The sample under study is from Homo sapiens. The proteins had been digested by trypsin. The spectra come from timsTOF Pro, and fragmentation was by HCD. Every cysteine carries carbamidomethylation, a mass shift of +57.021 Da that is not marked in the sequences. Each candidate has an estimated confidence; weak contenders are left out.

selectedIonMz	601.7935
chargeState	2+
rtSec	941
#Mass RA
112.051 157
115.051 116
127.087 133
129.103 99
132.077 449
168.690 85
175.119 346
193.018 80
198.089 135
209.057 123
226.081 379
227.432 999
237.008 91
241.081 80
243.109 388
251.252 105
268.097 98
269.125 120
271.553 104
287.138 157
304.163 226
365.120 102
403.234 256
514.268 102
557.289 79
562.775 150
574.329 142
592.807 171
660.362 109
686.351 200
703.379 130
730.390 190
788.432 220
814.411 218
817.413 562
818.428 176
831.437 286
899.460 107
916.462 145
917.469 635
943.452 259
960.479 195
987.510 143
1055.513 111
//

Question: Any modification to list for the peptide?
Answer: Yes, record carbamylation on K6.

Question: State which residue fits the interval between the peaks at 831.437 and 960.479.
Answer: Subtraction gives 129.042, which matches the residue mass of glutamate (E) (129.043).

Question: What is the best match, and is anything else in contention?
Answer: NQEQEK(carb)VER 0.90

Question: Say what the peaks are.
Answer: y1 (175.119) | y2 (304.163) | y3 (403.234) | y4 (574.329) | y5 (703.379) | y6 (831.437) | y7 (960.479) | b2 (243.109) | y2-NH3 (287.138) | y5-NH3 (686.351) | y6-NH3 (814.411) | y7-NH3 (943.452) | b2-NH3 (226.081)

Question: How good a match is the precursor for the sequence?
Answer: The deviation from the calculated m/z of 601.7916 is +3.1 ppm.